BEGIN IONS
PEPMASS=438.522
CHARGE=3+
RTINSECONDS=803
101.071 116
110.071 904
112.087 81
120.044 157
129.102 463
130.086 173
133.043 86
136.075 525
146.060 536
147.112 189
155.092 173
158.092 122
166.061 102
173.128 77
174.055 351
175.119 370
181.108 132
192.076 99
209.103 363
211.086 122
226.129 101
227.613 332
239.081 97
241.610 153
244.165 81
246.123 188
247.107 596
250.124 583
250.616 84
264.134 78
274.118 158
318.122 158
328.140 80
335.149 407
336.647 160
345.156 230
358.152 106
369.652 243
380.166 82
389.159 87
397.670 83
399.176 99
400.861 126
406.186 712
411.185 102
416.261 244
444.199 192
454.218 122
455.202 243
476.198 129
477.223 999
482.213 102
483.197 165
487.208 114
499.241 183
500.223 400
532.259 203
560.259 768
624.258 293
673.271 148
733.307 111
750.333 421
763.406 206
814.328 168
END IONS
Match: QYAHW[Trp->Kynurenin]M[Oxidation]AAC[Carbamidomethyl]R (prob. 90%)
Formula: C55H80N18O16S2
Monoisotopic mass: 1312.5441 Da
Explained intensity: 57%
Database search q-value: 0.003
Protein match: Fermitin family homolog 2 (FERMT2, Q96AC1)
Neutral mass: 1312.544 Da
Order taken from the database: Q1-A3
Fragment assignments: 175.119 -> y1 | 335.149 -> y2 | 406.186 -> y3 | 477.223 -> y4 | 624.258 -> y5 | 814.328 -> y6 | 476.198 -> y7(2+) | 500.223 -> b4 | 250.616 -> b4(2+) | 158.092 -> y1-NH3 | 318.122 -> y2-NH3 | 389.159 -> y3-NH3 | 560.259 -> y5-CH4SO | 750.333 -> y6-CH4SO | 444.199 -> y7-CH4SO(2+) | 274.118 -> b2-H2O | 345.156 -> b3-H2O | 482.213 -> b4-H2O | 483.197 -> b4-NH3 | 241.610 -> b4-H2O(2+) | 673.271 -> b5-NH3 | 336.647 -> b5-H2O(2+) | 101.071 -> a1 | 264.134 -> a2 | 181.108 -> int AH-CO | 209.103 -> int AH | 328.140 -> int HW[Trp->Kynurenin] | 399.176 -> int AHW[Trp->Kynurenin] | 110.071 -> imm H | 112.087 -> imm R-NH3 | 133.043 -> imm C(cam) | 136.075 -> imm Y

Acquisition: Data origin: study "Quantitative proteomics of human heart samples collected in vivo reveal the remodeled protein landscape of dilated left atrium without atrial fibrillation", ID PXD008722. organism=Homo sapiens. Conditions of this sample: material: right atrium biopsy; clinical group: mitral valve regurgitation; fraction: 11. Proteins were proteolysed with trypsin. Run on Q Exactive, fragmented with HCD.